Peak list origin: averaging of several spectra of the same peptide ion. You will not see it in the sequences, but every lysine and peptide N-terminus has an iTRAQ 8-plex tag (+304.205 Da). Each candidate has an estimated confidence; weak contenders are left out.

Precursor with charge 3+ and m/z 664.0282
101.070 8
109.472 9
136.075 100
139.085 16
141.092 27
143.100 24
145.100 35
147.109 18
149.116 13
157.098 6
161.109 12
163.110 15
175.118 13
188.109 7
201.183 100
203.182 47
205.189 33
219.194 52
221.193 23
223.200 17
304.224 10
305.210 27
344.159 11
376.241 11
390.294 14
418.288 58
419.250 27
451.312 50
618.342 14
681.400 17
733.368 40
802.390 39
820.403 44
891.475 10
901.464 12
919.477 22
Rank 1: NQADSVVYQTEK 0.99
PTMs: only the fixed ones | Molecular formula: C72[13C]14H140N22[15N]2O29 | Calculated mass: 1989.0628 Da | Matched intensity: 42%
Annotation:
101.070 → immonium Q
136.075 → immonium Y
305.210 → tag ion
419.250 → b1
451.312 → y1
618.342 → b3
681.400 → y3
733.368 → b4
802.390 → b5-H2O
820.403 → b5
891.475 → a6
901.464 → b6-H2O
919.477 → b6

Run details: The sample is from Arabidopsis thaliana. The spectra were recorded with HCD fragmentation.